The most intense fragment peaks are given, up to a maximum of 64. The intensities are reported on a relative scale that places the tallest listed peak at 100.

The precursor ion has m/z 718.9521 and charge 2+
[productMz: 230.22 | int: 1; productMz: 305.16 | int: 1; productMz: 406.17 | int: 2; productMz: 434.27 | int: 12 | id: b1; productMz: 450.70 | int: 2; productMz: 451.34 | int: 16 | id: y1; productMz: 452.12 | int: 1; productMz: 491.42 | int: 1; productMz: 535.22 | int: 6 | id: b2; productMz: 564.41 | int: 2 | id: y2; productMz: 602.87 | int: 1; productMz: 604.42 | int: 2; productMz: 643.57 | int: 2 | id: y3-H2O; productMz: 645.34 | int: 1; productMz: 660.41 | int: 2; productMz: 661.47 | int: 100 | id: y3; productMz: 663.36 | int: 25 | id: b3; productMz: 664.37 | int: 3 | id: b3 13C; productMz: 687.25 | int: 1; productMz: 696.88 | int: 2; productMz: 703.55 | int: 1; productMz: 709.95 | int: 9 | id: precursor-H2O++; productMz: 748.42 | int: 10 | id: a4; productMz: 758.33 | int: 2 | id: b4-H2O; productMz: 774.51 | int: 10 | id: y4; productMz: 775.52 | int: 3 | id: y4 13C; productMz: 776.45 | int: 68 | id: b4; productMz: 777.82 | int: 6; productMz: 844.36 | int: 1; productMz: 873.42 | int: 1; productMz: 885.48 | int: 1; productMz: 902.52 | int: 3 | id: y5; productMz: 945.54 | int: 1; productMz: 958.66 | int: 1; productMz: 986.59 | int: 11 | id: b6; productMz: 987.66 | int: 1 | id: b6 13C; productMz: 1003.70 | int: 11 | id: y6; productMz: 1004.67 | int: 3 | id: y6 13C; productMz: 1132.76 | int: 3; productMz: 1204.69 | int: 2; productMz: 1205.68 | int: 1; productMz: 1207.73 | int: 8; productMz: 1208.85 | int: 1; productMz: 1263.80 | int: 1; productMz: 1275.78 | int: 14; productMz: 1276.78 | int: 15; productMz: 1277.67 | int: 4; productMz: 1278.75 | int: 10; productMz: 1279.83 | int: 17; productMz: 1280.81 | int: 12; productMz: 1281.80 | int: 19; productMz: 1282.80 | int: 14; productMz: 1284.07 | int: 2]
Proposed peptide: [TMTpro]-ETQIPLK[TMTpro]
Conf.: very strong
Mods: a TMTpro tag on the N-terminus and a TMTpro tag on K7
Molecular formula: C53[13C]14H115N11[15N]4O18
Calculated mass: 1435.8896 Da
Mass error: +0.1 ppm
Intensity explained: 66%
Order not shown by the fragments: none

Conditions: Organism: Mus musculus. Proteins were proteolysed with trypsin. Instrument used: Orbitrap Eclipse. Fragmentation used: CID. Expect fragment mass errors of up to 0.5 m/z.